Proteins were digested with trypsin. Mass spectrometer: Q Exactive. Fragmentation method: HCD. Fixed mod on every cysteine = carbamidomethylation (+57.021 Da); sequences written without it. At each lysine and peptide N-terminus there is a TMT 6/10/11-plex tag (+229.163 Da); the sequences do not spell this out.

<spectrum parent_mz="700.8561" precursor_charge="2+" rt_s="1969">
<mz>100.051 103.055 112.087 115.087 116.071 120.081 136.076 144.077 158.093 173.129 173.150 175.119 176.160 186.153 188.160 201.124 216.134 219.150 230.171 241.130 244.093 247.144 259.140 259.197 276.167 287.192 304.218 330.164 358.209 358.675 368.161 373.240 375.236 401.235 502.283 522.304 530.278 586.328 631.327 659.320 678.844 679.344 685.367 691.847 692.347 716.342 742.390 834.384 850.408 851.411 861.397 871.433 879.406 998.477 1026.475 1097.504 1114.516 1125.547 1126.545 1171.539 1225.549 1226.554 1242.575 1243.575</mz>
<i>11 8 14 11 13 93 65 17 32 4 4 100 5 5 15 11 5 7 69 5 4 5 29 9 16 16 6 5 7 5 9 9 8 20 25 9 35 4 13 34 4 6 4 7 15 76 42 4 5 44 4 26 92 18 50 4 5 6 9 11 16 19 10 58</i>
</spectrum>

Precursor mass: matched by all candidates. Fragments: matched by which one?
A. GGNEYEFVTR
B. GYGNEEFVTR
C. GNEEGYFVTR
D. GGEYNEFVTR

C
Match counts for b and y ions: 9 for A, 9 for B, 16 for C and 9 for D.

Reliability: 0.99
Matched peaks:
| m/z | ion |
|---|---|
| 175.119 | y1+ |
| 276.167 | y2+ |
| 375.236 | y3+ |
| 522.304 | y4+ |
| 685.367 | y5+ |
| 742.390 | y6+ |
| 871.433 | y7+ |
| 1114.516 | y9+ |
| 287.192 | b1+ |
| 401.235 | b2+ |
| 530.278 | b3+ |
| 659.320 | b4+ |
| 716.342 | b5+ |
| 879.406 | b6+ |
| 1026.475 | b7+ |
| 1125.547 | b8+ |
| 158.093 | y1-NH3+ |
| 259.140 | y2-NH3+ |
| 358.209 | y3-NH3+ |
| 861.397 | b6-H2O+ |
| 259.197 | a1+ |
| 373.240 | a2+ |
| 502.283 | a3+ |
| 631.327 | a4+ |
| 851.411 | a6+ |
| 998.477 | a7+ |
| 691.847 | precursor-H2O++ |
| 692.347 | precursor-NH3++ |
| 173.129 | internal VT-CO |
| 201.124 | internal VT |
| 219.150 | internal FV-CO |
| 244.093 | internal NE |
| 247.144 | internal FV |
| 368.161 | internal GYF |
| 112.087 | Imm-R-NH3 |
| 120.081 | Imm-F |
| 136.076 | Imm-Y |
| 230.171 | whole tag |